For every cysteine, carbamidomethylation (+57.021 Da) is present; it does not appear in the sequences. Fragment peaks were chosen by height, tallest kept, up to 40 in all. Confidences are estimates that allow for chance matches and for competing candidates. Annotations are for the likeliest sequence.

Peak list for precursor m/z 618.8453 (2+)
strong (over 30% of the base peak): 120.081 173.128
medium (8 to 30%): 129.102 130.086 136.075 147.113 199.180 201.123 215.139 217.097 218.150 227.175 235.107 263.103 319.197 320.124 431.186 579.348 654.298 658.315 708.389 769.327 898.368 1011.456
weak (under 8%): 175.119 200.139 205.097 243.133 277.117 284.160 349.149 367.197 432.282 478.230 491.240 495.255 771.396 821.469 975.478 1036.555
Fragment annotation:
y1 147.11
y2 218.15
y3 319.20
y4 432.28
y5 579.35
y6 708.39
y7 821.47
y9 1036.56
b2 201.12
y1-H2O 129.10
y1-NH3 130.09
y2-H2O 200.14
b3-H2O 284.16
a2 173.13
internal-LT 215.14
internal-IE 243.13
internal-EF 277.12
Imm-F 120.08
Ranking:
  SLTNIEFITAK (confidence 99%)
Monoisotopic mass: 1235.6762 Da
Mass error: -0.1 ppm
Intensity explained: 61%
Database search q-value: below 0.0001
Neutral mass: 1235.676 Da
Likely also present: LILEDYMGQR (2+), giving y1 175.12, b2 227.18, y4 491.24, y5 654.30, y6 769.33, y7 898.37, y8 1011.46

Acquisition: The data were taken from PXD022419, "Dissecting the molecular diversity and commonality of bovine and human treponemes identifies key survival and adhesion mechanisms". Sample details: material: cell pellet. Proteins were digested with trypsin. Instrument of acquisition: Q Exactive.